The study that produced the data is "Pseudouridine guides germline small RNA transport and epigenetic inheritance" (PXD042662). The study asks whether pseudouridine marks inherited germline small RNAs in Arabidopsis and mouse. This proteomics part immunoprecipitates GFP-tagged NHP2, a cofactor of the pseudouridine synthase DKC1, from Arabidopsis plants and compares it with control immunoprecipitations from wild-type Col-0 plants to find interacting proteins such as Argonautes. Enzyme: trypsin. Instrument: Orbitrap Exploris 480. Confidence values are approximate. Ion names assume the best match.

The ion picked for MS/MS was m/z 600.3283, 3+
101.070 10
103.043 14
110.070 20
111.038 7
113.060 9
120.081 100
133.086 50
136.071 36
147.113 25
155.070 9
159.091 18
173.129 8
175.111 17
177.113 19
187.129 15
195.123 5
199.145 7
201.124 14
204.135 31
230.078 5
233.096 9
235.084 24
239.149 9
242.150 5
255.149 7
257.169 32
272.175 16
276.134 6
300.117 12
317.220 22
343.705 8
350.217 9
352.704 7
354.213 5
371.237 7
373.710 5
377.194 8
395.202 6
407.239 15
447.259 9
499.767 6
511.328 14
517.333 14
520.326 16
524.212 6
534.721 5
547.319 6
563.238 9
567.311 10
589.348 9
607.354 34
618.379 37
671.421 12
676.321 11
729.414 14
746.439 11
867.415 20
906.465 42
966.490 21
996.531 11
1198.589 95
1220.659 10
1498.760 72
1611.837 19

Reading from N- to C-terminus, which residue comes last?
Lysine (K)

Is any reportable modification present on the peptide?
No, none.

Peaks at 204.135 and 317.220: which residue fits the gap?
A residue mass of 113.084, that of leucine or isoleucine (L/I), matches the observed gap of 113.085.

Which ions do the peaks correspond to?
147.113 y1 +K
204.135 y2 +G
317.220 y3 +L
517.333 y5 +SI
618.379 y6 +T
746.439 y7 +Q
447.259 y8++ +F
350.217 b3 +VIH
407.239 b4 +G
520.326 b5 +I
607.354 b6 +S
352.704 b7++ +P
906.465 b9 +SD
729.414 y7-NH3
589.348 b6-H2O
343.705 b7-H2O++
300.117 int(PSD)
395.202 int(HGIS)
101.070 immonium Q
110.070 immonium H
120.081 immonium F

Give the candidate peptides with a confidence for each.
{"VIHGISPSDFQTSILGK": 0.99}

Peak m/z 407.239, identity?
For m/z 407.239, the assignment is b4: the first 4 residues (VIHG), charge 1+.

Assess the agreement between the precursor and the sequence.
Theoretical m/z 600.3281; mass error +0.3 ppm.